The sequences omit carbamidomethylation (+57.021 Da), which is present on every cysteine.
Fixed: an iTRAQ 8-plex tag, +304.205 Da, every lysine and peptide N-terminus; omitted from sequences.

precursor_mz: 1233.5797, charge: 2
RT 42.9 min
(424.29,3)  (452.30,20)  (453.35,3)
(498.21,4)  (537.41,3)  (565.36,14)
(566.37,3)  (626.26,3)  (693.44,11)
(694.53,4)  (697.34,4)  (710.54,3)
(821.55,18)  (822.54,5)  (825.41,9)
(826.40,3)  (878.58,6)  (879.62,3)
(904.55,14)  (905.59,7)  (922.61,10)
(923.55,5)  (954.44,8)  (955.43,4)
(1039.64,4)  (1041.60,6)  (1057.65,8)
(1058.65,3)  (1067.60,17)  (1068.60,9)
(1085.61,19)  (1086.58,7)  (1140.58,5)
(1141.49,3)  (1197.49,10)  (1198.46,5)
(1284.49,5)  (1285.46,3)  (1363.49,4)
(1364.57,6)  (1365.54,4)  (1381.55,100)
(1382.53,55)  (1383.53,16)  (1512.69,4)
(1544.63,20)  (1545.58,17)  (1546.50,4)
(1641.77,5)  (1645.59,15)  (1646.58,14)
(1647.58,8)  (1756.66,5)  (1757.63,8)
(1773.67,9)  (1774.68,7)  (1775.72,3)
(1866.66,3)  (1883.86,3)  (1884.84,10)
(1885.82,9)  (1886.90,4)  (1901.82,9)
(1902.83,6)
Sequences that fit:
#1 FIQQTYPSGGEEQAQYCR | 0.99
Mods: only the fixed ones
Elemental formula: C100[13C]7H160N29[15N]O35S
Explained intensity: 86%
Protein match: Programmed cell death 6-interacting protein (Pdcd6ip, Q9QZA2)
Protein positions: 24-41
Precursor neutral mass: 2465.145 Da
Peak annotations: 1381.55 = y12, 1382.53 = y12 13C, 1544.63 = y13, 452.30 = b1, 1085.61 = b6, 821.55 = b4, 1545.58 = y13 13C, 1067.60 = b6-H2O, 1645.59 = y14, 904.55 = b5-H2O, 565.36 = b2, 1646.58 = y14 13C, 693.44 = b3, 922.61 = b5, 1197.49 = y10, 1884.84 = y16-NH3, 825.41 = y6, 1773.67 = y15, 1885.82 = y16-NH3 13C, 1901.82 = y16, 954.44 = y7, 1057.65 = a6, 1774.68 = y15 13C, 1086.58 = b6 13C, 1902.83 = y16 13C, 1364.57 = y12-NH3, 822.54 = b4 13C, 1284.49 = y11, 923.55 = b5 13C, 1198.46 = y10 13C, 1756.66 = y15-NH3, 1140.58 = y9, 1641.77 = b12, 1512.69 = b11, 694.53 = b3 13C, 955.43 = y7 13C, 1365.54 = y12-NH3 13C, 1363.49 = y12-H2O, 697.34 = y5, 498.21 = y3, 826.40 = y6 13C, 424.29 = a1, 1285.46 = y11 13C, 453.35 = b1 13C, 1883.86 = y16-H2O, 537.41 = a2, 1141.49 = y9 13C, 566.37 = b2 13C, 626.26 = y4

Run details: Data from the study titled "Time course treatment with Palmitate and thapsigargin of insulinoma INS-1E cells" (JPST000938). The sample analysed here came from Rattus rattus. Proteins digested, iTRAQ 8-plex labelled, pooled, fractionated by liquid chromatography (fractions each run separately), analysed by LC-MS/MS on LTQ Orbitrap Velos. The sample: material: INS-1E insulinoma cells; strain: INS-1E. Protein cleavage by trypsin. Mass spectrometer LTQ Orbitrap Velos, fragmentation CID. Fragment tolerance: 0.5 m/z.